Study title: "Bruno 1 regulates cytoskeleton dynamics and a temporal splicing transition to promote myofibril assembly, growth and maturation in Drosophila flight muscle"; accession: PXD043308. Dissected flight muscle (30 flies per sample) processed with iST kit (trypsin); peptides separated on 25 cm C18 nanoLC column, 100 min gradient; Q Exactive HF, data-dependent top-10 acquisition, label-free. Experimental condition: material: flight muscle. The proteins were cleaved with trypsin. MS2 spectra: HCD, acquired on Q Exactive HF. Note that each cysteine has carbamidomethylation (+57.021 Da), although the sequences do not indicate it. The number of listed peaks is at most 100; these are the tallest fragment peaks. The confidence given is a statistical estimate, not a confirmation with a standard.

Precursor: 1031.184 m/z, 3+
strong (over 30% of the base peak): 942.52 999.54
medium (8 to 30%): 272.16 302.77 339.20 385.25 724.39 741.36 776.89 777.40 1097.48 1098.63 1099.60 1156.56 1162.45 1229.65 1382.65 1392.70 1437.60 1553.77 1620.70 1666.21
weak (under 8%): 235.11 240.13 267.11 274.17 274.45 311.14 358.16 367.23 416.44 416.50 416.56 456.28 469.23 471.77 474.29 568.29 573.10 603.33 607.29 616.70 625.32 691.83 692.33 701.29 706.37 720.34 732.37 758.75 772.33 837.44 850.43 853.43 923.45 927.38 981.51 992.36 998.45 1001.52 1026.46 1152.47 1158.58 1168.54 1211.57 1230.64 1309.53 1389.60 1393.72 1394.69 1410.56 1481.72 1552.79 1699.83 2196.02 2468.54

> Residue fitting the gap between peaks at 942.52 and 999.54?
The residue mass of glycine (G) is 57.02, which matches the gap of 57.02.

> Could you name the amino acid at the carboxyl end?
Lysine (K)

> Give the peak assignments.
474.29: y4
603.33: y5
732.37: y6
942.52: y8
471.77: y8^2+
999.54: y9
1098.63: y10
1229.65: y11
1392.70: y12
272.16: b3
385.25: b4
456.28: b5
1156.56: b11
1382.65: b13
691.83: b13^2+
1481.72: b14
741.36: b14^2+
1552.79: b15
776.89: b15^2+
1699.83: b16
850.43: b16^2+
981.51: y9-H2O
367.23: b4-H2O
311.14: internal-FY
358.16: internal-EEV
469.23: internal-PIEE

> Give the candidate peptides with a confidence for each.
SAILAGDYDHLPEVAFYMVGPIEEVVEK
Probability: 0.99

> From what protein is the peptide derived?
ATP synthase subunit beta, mitochondrial (ATPsynbeta, Q05825), residues 469 to 496; it is shared, with other genes numbering 1.